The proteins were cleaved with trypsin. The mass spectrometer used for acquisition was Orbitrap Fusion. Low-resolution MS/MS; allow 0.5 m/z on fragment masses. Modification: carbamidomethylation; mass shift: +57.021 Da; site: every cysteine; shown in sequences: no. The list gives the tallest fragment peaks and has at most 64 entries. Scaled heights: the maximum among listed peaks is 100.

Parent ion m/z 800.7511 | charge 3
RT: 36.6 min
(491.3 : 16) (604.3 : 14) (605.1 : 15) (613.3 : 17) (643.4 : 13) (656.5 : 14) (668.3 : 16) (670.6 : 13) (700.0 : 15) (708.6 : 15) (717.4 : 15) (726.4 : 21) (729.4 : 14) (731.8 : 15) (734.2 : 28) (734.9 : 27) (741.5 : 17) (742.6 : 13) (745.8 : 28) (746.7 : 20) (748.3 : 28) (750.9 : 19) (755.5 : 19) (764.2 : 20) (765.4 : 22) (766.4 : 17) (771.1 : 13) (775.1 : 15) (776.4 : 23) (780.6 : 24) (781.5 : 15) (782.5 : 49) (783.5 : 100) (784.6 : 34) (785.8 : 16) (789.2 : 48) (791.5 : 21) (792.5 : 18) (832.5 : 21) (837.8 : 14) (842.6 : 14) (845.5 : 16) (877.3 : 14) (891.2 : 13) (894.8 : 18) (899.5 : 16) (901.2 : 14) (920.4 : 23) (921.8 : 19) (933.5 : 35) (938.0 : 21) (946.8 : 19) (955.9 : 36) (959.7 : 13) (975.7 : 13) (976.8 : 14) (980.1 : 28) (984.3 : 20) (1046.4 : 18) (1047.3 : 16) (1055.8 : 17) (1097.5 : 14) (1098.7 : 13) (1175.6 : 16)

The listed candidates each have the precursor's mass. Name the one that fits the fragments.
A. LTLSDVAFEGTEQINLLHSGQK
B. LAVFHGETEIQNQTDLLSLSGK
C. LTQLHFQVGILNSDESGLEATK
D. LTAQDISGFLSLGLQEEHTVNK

(B)
For the b and y ions, the match counts are 3 for A, 17 for B, 6 for C and 6 for D.

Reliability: 0.99
Peaks accounted for:
m/z 491.3: y5
m/z 604.3: y6
m/z 613.3: b11++
m/z 670.6: b12++
m/z 717.4: y7
m/z 832.5: y8
m/z 842.6: b15++
m/z 933.5: y9
m/z 955.9: b17++
m/z 1055.8: b19++
m/z 1097.5: b10
m/z 1175.6: y11